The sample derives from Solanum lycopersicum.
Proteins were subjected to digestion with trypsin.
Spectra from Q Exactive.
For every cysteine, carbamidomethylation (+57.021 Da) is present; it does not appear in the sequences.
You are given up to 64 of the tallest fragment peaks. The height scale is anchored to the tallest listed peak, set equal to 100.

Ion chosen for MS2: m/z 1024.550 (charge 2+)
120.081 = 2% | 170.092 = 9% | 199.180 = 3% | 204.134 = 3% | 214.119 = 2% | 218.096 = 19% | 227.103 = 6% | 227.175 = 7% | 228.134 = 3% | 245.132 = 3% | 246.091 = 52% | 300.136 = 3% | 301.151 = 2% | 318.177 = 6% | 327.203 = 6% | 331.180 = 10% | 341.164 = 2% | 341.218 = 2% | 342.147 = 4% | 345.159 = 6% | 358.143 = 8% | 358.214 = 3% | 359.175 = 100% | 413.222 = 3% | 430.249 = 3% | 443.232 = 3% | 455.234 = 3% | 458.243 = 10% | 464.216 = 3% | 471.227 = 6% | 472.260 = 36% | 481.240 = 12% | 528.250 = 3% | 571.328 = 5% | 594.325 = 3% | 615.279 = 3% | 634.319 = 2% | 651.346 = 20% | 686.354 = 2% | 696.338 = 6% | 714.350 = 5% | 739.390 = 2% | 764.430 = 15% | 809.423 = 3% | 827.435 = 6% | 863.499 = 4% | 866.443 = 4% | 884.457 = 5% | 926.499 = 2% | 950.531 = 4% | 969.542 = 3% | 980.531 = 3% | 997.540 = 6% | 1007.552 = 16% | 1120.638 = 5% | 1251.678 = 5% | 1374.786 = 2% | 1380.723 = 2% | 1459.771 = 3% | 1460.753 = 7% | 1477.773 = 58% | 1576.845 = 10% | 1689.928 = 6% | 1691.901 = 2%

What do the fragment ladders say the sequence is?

The precursor has m/z 1024.550 and charge 2+, which gives a neutral mass of 2047.085 Da.

y ladder (C-terminus first), start = water + proton (19.018):
y2 204.134: +185.116 = a gap (could be G + K, in either order)
y3 318.177: +114.043 = N
y4 481.240: +163.063 = Y
y5 594.325: +113.085 = L/I
y6 651.346: +57.021 = G
y7 764.430: +113.084 = L/I
y8 863.499: +99.069 = V
y9 950.531: +87.032 = S
y10 1007.552: +57.021 = G
y11 1120.638: +113.086 = L/I
y12 1251.678: +131.040 = M
y13 1380.723: +129.045 = E
y14 1477.773: +97.050 = P
y15 1576.845: +99.072 = V
y16 1689.928: +113.083 = L/I
From the last y ion to the whole peptide (MH+): 358.16 = residues left unassigned

b ladder (N-terminus first), start = proton (1.007):
b2 246.091: +245.084 = a gap (could be M + N, in either order)
b3 359.175: +113.084 = L/I
b4 472.260: +113.085 = L/I
b5 571.328: +99.068 = V

Reading, N- to C-terminus: (245.084 Da)LLVPEMLGSVLGLYN(185.116 Da) (unresolved stretches are given as masses). I and L are not distinguished.

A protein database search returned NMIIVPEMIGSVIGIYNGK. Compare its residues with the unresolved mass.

The gap of 245.084 is NM, calculated 245.083.
The gap of 185.116 is GK, calculated 185.116.
The whole peptide comes to 2047.085 Da, against 2047.085 measured.

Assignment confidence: 99%
Assignments:
  204.134 y2
  318.177 y3
  481.240 y4
  594.325 y5
  651.346 y6
  764.430 y7
  863.499 y8
  950.531 y9
  1007.552 y10
  1120.638 y11
  1251.678 y12
  1380.723 y13
  1477.773 y14
  739.390 y14 2+
  1576.845 y15
  1689.928 y16
  246.091 b2
  359.175 b3
  472.260 b4
  571.328 b5
  301.151 y3-NH3
  464.216 y4-NH3
  634.319 y6-NH3
  1459.771 y14-H2O
  1460.753 y14-NH3
  341.164 b3-H2O
  342.147 b3-NH3
  455.234 b4-NH3
  218.096 a2
  331.180 a3
  199.180 internal-II-CO
  227.103 internal-PE
  227.175 internal-II
  245.132 internal-MI
  358.143 internal-PEM
  358.214 internal-MII
  471.227 internal-PEMI
  528.250 internal-PEMIG
  615.279 internal-PEMIGS